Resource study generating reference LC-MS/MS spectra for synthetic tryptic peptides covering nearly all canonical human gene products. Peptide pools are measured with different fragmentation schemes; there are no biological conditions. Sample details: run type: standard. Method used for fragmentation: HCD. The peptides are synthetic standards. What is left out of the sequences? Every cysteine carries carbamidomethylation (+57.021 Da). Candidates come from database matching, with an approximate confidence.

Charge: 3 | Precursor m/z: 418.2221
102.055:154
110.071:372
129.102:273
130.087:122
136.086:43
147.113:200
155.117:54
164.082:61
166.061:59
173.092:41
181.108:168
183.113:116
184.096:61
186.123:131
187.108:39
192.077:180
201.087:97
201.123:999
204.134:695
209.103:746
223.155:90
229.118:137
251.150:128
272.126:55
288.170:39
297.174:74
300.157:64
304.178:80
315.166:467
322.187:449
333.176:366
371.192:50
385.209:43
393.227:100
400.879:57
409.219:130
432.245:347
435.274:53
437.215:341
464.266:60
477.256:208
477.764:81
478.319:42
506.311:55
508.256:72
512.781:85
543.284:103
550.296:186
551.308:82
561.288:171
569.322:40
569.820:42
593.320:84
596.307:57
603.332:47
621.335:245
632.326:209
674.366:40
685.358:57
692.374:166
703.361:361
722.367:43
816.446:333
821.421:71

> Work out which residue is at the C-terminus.
The residue is lysine (K).

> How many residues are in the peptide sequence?
Peptide length = 12 residues.

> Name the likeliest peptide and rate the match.
DLAHLAAEVEGK 0.99

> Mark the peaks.
mz,ion
102.055,imm E
110.071,imm H
129.102,y1-H2O+
130.087,y1-NH3+
147.113,y1+
173.092,int AE-CO
181.108,int AH-CO
186.123,y2-H2O+
187.108,y2-NH3+
201.087,int AE
201.123,a2+
204.134,y2+
209.103,int AH
223.155,int HL-CO
229.118,b2+
251.150,int HL
272.126,int AAE
300.157,b3+
315.166,y3-H2O+
322.187,int LAH
333.176,y3+
371.192,int AAEV
385.209,int LAAE
393.227,int AHLA
409.219,a4+
432.245,y4+
435.274,int LAHL
437.215,b4+
477.256,y9++
550.296,b5+
561.288,y5+
569.322,y11++
569.820,y11++ iso1
603.332,b6-H2O+
621.335,b6+
632.326,y6+
674.366,b7-H2O+
685.358,y7-H2O+
692.374,b7+
703.361,y7+
816.446,y8+
821.421,b8+